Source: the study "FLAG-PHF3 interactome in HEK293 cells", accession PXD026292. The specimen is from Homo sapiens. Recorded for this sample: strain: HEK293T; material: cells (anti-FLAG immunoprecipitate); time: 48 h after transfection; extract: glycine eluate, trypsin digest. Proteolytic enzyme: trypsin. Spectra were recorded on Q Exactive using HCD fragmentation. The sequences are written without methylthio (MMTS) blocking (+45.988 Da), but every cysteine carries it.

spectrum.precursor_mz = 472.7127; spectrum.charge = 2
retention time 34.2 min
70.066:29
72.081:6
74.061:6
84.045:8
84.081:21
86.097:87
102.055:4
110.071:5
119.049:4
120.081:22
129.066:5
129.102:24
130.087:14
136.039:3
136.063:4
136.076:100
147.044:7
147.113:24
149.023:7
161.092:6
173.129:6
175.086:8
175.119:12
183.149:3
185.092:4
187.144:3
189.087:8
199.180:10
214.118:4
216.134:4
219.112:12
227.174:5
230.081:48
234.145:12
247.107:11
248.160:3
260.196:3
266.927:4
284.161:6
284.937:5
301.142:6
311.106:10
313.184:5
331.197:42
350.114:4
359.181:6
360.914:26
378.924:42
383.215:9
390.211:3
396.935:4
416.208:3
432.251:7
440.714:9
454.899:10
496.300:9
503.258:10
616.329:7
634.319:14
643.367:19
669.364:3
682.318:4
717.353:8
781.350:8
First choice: YM[+15.9949]W[+15.9949]TPSK - 0.75
Measured neutral mass: 943.411 Da
What each peak is: 70.066 -> Imm-P, 74.061 -> Imm-T, 84.081 -> Imm-K-NH3, 129.102 -> y1-H2O, 130.087 -> y1-NH3, 136.076 -> Imm-Y, 147.113 -> y1, 216.134 -> y2-H2O, 234.145 -> y2, 247.107 -> b2-CH4SO, 311.106 -> b2, 313.184 -> y3-H2O, 331.197 -> y3, 440.714 -> prec-CH4SO++, 634.319 -> y5, 717.353 -> y6-CH4SO, 781.350 -> y6